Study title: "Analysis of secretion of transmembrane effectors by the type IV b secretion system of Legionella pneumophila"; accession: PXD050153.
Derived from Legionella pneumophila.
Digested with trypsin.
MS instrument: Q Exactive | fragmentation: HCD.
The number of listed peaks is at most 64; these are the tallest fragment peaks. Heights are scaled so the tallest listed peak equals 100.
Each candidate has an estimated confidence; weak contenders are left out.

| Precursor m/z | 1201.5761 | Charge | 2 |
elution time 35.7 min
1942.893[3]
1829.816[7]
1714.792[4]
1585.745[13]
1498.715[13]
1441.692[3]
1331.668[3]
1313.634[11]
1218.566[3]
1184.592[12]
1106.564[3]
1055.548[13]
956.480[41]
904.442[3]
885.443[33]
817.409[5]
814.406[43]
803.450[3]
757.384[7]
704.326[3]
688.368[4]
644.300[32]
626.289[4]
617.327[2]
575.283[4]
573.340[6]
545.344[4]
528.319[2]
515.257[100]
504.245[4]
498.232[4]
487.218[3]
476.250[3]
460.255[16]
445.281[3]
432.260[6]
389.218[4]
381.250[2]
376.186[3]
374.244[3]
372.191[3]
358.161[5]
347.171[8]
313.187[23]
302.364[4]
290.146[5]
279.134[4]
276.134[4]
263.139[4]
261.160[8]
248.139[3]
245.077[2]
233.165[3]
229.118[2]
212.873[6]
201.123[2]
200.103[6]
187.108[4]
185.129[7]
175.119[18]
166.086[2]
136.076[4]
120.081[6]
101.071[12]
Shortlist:
* IAQFLDESGQEEVAAGLEPQDR	99%
PTMs: none; Theoretical neutral mass: 2401.1397 Da; Bonds covered: 19 of 21; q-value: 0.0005; From protein: Acetyl-coenzyme A carboxylase carboxyl transferase subunit beta (accD, A0A129BID4); Protein positions: 64-85; Stretches of unproven order: I1-A2, P19-Q20
Annotated peaks: 101.071 -> immonium Q, 120.081 -> immonium F, 175.119 -> y1, 185.129 -> b2, 200.103 -> int(AQ), 201.123 -> int(LD-CO), 229.118 -> int(LD), 233.165 -> int(FL-CO), 245.077 -> int(DE), 248.139 -> int(QF-CO), 261.160 -> int(FL), 276.134 -> int(QF), 290.146 -> y2, 313.187 -> b3, 347.171 -> int(AQF), 358.161 -> int(LDE), 376.186 -> int(FLD), 389.218 -> int(QFL), 432.260 -> a4, 460.255 -> b4, 498.232 -> y4-NH3, 504.245 -> int(QFLD), 515.257 -> y4, 545.344 -> a5, 573.340 -> b5, 626.289 -> y5-H2O, 644.300 -> y5, 688.368 -> b6, 757.384 -> y6, 814.406 -> y7, 817.409 -> b7, 885.443 -> y8, 904.442 -> b8, 956.480 -> y9, 1055.548 -> y10, 1184.592 -> y11, 1218.566 -> b11, 1313.634 -> y12, 1441.692 -> y13, 1498.715 -> y14, 1585.745 -> y15, 1714.792 -> y16, 1829.816 -> y17, 1942.893 -> y18